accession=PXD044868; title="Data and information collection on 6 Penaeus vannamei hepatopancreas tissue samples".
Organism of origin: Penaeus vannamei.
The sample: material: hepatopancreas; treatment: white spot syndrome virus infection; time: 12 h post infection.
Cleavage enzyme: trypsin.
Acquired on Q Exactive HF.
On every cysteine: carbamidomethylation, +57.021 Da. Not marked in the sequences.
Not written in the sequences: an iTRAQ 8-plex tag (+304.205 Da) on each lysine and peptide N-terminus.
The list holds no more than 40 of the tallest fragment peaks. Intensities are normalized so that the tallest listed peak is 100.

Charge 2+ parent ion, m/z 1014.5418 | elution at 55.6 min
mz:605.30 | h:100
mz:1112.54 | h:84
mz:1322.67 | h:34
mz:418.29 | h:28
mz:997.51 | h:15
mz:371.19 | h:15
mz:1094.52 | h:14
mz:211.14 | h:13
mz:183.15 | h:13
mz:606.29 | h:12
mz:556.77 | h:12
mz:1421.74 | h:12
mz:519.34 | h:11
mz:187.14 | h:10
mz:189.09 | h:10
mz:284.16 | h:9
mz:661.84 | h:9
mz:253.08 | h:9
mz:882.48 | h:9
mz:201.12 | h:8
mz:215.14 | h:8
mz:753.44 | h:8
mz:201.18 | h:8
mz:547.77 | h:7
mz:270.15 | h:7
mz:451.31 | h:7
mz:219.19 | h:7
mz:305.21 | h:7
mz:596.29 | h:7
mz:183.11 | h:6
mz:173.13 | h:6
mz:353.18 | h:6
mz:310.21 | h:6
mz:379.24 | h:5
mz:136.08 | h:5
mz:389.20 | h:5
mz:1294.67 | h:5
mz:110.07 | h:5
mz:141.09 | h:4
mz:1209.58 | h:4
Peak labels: 183.15 int. PL-CO | 187.14 int. TI-CO | 189.09 int. TS | 201.12 y2-H2O+ | 211.14 int. PL | 215.14 int. TI | 310.21 int. PLV | 389.20 int. STVT | 418.29 b1+ | 519.34 b2+ | 753.44 b4+ | 882.48 b5+ | 997.51 b6+ | 1094.52 b7-H2O+ | 1112.54 b7+ | 1209.58 b8+ | 1294.67 a9+ | 1322.67 b9+ | 1421.74 b10+
Top hit: LTSFEDDPLVSTVTIS [near certain, 99%]
PTMs: only the fixed ones
Chemical formula: C83[13C]7H146N19[15N]O32
Cleavages seen: 9 of 15
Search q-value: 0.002
Cleavage: one end was not made by the enzyme